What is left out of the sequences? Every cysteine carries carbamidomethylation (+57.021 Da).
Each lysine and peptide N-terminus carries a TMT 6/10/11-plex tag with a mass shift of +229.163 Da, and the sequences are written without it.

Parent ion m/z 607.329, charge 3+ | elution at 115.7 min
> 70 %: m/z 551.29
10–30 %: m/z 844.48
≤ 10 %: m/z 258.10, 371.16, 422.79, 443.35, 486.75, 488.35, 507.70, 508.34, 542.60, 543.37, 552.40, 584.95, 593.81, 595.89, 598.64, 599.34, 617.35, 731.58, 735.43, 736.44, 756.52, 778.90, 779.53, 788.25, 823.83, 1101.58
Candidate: EAINVEQAFQ[Deamidated]TIAR (prob. 0.45); or EAINVEQ[Deamidated]AFQTIAR (prob. 0.30); or EAIN[Deamidated]VEQAFQTIAR (prob. 0.05); or another sequence or form (prob. 0.20)
Same sequence; the site is what is uncertain.
Precursor neutral mass: 1818.965 Da
Interpreted peaks for the leading candidate:
- b3, 543.37
- b8^2, 542.60
- b13^2, 823.83

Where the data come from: Sample from Homo sapiens. Recorded for this sample: fraction: 5. Digested with trypsin. The measurements used Orbitrap Fusion Lumos as the mass spectrometer and CID for fragmentation. Fragment m/z values are accurate only to about 0.5.